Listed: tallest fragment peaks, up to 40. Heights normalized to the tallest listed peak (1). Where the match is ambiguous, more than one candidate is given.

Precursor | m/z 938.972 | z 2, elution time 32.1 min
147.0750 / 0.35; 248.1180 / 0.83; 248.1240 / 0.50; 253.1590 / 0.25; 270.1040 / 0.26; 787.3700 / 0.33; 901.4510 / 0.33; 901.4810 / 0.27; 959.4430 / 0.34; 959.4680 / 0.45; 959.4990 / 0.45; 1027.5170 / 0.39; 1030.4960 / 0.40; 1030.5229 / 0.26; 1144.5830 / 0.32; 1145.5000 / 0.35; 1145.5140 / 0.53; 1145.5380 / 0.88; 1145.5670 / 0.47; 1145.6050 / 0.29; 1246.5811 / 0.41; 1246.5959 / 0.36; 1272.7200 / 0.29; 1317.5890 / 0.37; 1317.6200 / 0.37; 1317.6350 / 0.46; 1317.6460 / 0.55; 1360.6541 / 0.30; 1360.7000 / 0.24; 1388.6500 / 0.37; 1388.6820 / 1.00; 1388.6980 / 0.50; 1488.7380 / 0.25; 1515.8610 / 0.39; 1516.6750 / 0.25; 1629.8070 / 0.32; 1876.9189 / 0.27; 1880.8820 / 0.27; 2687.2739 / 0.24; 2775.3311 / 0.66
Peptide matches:
* EDLRSWTAADTAAQITQ [99%]
Formula: C79H125N23O30
Calculated monoisotopic mass: 1875.8963 Da
Intensity explained: 32%
Bonds covered: 10 of 16
Neutral mass: 1875.929 Da
Residues whose order the peaks leave open: E1-W6, T7-A8
Assigned peaks:
  147.0750 y1
  248.1240 y2
  787.3700 b6
  901.4510 y9-NH3
  959.4680 b8
  1030.4960 b9
  1145.5140 b10
  1246.5811 b11
  1317.6200 b12
  1360.6541 a13
  1388.6500 b13
  1516.6750 b14
  1629.8070 b15
  1876.9189 prec

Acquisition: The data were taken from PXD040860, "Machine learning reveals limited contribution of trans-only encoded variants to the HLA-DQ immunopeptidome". Species sampled: Homo sapiens. Conditions of this sample: run type: fraction series; strain: IHW09060; material: HLA-homozygous B lymphoblastoid cells; medium: RPMI with 15% fetal bovine serum and sodium pyruvate; extract: HLA-DQ-bound peptides (SPVL3 antibody affinity eluate); fraction: RP-HPLC fraction 21. The workflow contained no protease digestion step. Acquisition was done on TripleTOF 5600.